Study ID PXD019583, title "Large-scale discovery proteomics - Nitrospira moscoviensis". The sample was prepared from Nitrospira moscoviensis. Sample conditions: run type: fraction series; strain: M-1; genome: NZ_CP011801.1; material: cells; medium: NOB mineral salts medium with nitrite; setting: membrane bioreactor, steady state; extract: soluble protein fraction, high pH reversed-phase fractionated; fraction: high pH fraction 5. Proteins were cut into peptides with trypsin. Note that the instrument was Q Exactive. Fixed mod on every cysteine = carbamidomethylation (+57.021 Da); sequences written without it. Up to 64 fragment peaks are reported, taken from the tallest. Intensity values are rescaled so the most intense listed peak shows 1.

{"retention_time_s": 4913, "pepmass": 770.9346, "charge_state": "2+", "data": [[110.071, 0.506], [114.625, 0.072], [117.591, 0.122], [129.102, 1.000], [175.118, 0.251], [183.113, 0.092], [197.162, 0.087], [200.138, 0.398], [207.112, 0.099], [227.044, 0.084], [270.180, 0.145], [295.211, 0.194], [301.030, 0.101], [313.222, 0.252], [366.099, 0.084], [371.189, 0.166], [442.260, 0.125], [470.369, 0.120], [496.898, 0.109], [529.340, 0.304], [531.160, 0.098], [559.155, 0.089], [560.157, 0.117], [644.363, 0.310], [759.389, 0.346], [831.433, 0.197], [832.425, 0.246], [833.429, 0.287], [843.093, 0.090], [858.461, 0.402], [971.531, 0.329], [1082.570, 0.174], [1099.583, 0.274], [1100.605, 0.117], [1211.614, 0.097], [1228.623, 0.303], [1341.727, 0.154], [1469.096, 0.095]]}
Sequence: AKLEQLVDDLIQR (secure, 99%)
Elemental formula: C67H117N19O22
Precursor mass error: -4.8 ppm
Matched intensity: 52%
Cleavages seen: 9 of 12
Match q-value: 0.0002
Source protein: Chaperone protein DnaK (dnaK, A0A0K2GDF1)
Species: Nitrospira moscoviensis
Stretches of unproven order: A1-K2, L10-Q12
Matched peaks: 175.118 y(1), 183.113 b(2)-NH3, 200.138 b(2), 295.211 b(3)-H2O, 313.222 b(3), 371.189 y(6)-H2O²⁺, 442.260 b(4), 529.340 y(4), 644.363 y(5), 759.389 y(6), 858.461 y(7), 971.531 y(8), 1082.570 y(9)-NH3, 1099.583 y(9), 1211.614 y(10)-NH3, 1228.623 y(10), 1341.727 y(11)